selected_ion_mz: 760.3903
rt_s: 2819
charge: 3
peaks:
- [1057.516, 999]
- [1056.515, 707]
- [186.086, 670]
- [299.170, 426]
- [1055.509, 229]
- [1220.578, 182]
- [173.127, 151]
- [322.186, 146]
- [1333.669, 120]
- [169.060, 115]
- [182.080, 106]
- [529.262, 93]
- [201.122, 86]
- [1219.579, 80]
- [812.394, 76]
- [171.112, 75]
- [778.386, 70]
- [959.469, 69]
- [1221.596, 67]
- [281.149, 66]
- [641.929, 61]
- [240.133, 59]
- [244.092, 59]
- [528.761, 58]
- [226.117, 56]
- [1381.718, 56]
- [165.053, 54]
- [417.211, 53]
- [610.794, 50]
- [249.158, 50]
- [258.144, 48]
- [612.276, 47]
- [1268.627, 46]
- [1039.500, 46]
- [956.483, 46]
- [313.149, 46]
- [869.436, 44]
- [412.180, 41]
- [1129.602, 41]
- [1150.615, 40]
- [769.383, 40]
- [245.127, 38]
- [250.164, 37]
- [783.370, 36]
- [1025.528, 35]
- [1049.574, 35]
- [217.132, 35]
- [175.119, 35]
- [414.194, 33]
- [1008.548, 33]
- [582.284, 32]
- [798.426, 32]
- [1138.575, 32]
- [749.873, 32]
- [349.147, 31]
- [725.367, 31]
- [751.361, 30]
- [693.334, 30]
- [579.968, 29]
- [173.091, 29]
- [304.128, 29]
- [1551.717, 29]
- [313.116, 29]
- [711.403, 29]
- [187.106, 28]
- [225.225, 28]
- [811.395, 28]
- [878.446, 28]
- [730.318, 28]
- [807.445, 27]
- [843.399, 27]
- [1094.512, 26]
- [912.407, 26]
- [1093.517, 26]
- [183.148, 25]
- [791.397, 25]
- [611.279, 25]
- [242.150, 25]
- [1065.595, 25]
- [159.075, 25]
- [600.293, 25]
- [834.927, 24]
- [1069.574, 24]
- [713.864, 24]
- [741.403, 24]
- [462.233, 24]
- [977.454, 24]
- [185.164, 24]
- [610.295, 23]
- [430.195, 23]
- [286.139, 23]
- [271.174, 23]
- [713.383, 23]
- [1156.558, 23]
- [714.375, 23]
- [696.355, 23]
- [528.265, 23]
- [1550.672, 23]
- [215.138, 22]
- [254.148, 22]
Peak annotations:
182.080	y1 +Y
281.149	y2 +V
171.112	b2 +AV
286.139	b3 +D
414.194	b4 +Q
600.293	b6 +SV
713.383	b7 +L
1129.602	b10 +LM[+15.9949]R
713.864	b13^2 +PEA
778.386	b14^2 +E
834.927	b15^2 +L
878.446	b16^2 +S
582.284	b6-H2O
696.355	b7-NH3
956.483	b9-NH3
1065.595	b10-CH4SO
769.383	b14-H2O^2
869.436	b16-H2O^2
258.144	a3
ID: AVDQSVLLM[+15.9949]RPEAELSAATVY
Certainty: good
PTMs: oxidation on M9
Elemental formula: C99H163N25O34S
Precursor mass error: -1.1 ppm
Bonds covered: 12 of 20
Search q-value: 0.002
Protein: Alpha-2-macroglobulin (A2M, Q7SIH1)
Species: Bos taurus
Peptide ends: one end was not made by the enzyme
Order taken from the database: A1-V2, S5-V6, L8-R10, P11-A13, A17-T19

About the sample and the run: Biological source: Canis lupus lupus. The peptides come from proteins digested with trypsin. Analysis was carried out on Q Exactive.